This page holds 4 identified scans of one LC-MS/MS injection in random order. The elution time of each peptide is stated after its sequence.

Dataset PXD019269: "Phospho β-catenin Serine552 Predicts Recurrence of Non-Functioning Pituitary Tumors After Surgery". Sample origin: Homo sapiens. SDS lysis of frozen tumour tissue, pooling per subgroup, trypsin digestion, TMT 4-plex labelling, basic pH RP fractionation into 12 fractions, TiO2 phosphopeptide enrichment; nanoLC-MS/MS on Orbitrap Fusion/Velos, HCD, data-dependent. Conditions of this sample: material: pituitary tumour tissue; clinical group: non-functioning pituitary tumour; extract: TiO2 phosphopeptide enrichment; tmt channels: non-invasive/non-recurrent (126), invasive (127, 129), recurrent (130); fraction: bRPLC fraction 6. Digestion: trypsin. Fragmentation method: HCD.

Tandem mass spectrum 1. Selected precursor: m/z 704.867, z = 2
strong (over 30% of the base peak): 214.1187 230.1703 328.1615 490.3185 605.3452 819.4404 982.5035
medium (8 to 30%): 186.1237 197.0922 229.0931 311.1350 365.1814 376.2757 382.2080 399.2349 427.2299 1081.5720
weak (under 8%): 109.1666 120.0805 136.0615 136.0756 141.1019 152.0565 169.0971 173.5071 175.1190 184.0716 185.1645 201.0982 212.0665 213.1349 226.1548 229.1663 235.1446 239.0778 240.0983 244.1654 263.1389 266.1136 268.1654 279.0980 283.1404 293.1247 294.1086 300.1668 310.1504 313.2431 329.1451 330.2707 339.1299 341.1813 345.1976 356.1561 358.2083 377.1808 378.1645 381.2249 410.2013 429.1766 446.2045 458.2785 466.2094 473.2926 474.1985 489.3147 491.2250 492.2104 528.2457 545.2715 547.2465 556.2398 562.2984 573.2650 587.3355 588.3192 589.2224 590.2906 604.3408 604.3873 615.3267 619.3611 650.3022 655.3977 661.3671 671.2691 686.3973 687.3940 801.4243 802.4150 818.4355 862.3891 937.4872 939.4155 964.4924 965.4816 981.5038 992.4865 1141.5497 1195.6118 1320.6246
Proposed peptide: VNNVYDVDNK[TMT6plex] [99%]
Explained peaks: 136.0756: imm(Y); 186.1237: a2; 197.0922: b2-NH3; 201.0982: int(NN-CO); 214.1187: b2; 229.0931: int(NN); 230.1703: tag ion; 235.1446: int(VY-CO); 263.1389: int(VY); 279.0980: int(YD); 300.1668: a3; 310.1504: b3-H2O; 311.1350: b3-NH3; 328.1615: b3; 329.1451: int(VDN); 376.2757: y1; 377.1808: int(NVY); 378.1645: int(VYD); 399.2349: a4; 410.2013: b4-NH3; 427.2299: b4; 473.2926: y2-NH3; 490.3185: y2; 491.2250: int(NNVY); 492.2104: int(NVYD); 562.2984: a5; 573.2650: b5-NH3; 587.3355: y3-H2O; 588.3192: y3-NH3; 590.2906: b5; 605.3452: y3; 686.3973: y4-H2O; 801.4243: y5-H2O; 802.4150: y5-NH3; 819.4404: y5; 964.4924: y6-H2O; 965.4816: y6-NH3; 982.5035: y6; 1081.5720: y7; 1195.6118: y8
tR = 26.8 min

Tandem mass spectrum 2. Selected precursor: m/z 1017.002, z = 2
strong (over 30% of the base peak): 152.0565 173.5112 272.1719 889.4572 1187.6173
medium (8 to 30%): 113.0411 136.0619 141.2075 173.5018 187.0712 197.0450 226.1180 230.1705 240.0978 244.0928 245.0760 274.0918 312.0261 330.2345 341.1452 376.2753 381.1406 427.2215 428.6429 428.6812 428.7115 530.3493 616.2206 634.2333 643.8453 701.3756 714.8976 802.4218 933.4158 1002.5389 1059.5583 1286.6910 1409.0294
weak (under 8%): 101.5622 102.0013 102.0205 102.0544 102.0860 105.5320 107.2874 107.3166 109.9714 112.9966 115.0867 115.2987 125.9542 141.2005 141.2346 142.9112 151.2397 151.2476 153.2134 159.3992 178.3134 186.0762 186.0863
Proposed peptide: [TMT6plex]-QQSQTSIGQVIQEGGED [99%]
Explained peaks: 102.0544: imm(E); 230.1705: tag ion; 244.0928: int(EGG); 245.0760: y2-H2O; 330.2345: a1; 616.2206: y6-H2O; 634.2333: y6; 701.3756: b4; 802.4218: b5; 889.4572: b6; 1002.5389: b7; 1059.5583: b8; 1187.6173: b9; 1286.6910: b10
tR = 41.3 min

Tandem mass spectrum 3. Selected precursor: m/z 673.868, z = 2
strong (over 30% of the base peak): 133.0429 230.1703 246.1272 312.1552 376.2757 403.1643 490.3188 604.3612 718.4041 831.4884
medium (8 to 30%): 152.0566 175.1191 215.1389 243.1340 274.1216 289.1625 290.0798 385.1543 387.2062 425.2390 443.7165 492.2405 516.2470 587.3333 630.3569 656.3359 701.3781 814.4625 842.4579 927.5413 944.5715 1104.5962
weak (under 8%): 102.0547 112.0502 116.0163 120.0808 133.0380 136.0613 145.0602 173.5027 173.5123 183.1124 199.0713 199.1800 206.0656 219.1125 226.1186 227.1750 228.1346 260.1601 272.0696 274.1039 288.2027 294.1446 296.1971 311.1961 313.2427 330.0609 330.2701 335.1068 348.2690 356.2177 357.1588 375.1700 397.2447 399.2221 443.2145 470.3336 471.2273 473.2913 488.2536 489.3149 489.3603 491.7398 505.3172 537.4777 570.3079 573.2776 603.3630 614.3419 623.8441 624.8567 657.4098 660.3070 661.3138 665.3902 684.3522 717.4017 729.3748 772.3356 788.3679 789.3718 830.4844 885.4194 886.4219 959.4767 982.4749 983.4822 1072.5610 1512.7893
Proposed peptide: LEC[Carbamidomethyl]LLNNNK[TMT6plex] [99%]
Explained peaks: 102.0547: imm(E); 133.0429: imm(C(cam)); 199.1800: int(LL-CO); 215.1389: a2; 227.1750: int(LL); 228.1346: int(LN); 230.1703: tag ion; 243.1340: b2; 246.1272: int(C[Carbamidomethyl]L-CO); 272.0696: int(EC[Carbamidomethyl]-H2O); 274.1216: int(C[Carbamidomethyl]L); 290.0798: int(EC[Carbamidomethyl]); 375.1700: a3; 376.2757: y1; 385.1543: b3-H2O; 387.2062: int(C[Carbamidomethyl]LL); 403.1643: b3; 473.2913: y2-NH3; 488.2536: a4; 490.3188: y2; 516.2470: b4; 587.3333: y3-NH3; 604.3612: y3; 701.3781: y4-NH3; 718.4041: y4; 814.4625: y5-NH3; 831.4884: y5; 927.5413: y6-NH3; 944.5715: y6; 1104.5962: y7
tR = 32.4 min

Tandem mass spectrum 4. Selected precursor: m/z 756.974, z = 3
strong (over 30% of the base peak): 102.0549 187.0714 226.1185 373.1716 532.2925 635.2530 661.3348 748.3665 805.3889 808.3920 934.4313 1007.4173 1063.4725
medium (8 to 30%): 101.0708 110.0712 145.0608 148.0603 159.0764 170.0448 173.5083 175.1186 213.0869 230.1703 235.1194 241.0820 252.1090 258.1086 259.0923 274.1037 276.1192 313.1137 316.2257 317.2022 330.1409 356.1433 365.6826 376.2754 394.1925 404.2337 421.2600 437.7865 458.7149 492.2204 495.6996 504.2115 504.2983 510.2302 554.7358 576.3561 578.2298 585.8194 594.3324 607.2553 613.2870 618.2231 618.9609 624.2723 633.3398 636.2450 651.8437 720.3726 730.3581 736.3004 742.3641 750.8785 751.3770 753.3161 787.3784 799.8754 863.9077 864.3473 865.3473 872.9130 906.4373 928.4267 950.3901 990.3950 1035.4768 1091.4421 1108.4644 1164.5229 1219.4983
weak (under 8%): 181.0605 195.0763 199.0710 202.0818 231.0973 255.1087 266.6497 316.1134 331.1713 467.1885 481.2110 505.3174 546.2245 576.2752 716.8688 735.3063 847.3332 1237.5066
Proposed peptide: [TMT6plex]-SSQESGEETGS[Phospho]QENHPQE [99%]
Explained peaks: 101.0708: imm(Q); 102.0549: imm(E); 110.0712: imm(H); 145.0608: int(SG); 148.0603: y1; 159.0764: int(TG); 187.0714: int(GE); 213.0869: int(ET-H2O); 226.1185: int(PQ); 230.1703: tag ion; 231.0973: int(ET); 235.1194: int(HP); 252.1090: int(NH); 258.1086: y2-H2O; 259.0923: y2-NH3; 274.1037: int(ESG); 276.1192: y2; 316.1134: int(GEE); 317.2022: b1; 356.1433: y3-NH3; 373.1716: y3; 404.2337: b2; 492.2204: y4-H2O; 504.2115: y9-H3PO4^2; 504.2983: a3; 510.2302: y4; 532.2925: b3; 554.7358: y10-H3PO4^2; 624.2723: y5; 633.3398: a4; 661.3348: b4; 720.3726: a5; 730.3581: b5-H2O; 735.3063: y6-H2O; 748.3665: b5; 753.3161: y6; 787.3784: b6-H2O; 805.3889: b6; 864.3473: y7-NH3; 865.3473: y7-NH3 iso1; 906.4373: a7; 934.4313: b7; 950.3901: y8-H3PO4; 1007.4173: y9-H3PO4; 1035.4768: a8; 1063.4725: b8; 1108.4644: y10-H3PO4; 1164.5229: b9; 1237.5066: y11-H3PO4
tR = 12.2 min